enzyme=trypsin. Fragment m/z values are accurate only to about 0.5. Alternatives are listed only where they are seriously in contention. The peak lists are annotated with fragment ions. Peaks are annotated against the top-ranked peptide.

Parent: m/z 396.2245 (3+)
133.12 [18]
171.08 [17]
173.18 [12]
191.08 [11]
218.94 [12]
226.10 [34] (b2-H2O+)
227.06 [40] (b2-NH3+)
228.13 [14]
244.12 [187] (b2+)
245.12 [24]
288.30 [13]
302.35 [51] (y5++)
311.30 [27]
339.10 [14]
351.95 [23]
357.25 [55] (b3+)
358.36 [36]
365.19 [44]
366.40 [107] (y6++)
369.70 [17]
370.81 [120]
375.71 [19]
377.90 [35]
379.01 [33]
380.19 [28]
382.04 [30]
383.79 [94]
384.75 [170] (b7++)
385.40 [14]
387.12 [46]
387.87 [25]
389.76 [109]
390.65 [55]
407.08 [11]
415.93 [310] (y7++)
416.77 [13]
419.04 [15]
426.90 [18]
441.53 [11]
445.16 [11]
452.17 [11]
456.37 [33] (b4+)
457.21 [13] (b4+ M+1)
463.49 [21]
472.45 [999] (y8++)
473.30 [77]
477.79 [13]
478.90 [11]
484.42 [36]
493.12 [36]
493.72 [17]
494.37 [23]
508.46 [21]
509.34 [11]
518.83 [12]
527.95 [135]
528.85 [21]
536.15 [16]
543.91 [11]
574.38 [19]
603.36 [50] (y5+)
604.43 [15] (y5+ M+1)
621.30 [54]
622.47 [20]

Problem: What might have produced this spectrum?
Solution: DQLVKPSMLR
How sure: 99%

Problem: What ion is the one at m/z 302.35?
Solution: m/z 302.35 corresponds to y5++, i.e. the last 5 residues (PSMLR), charge 2+.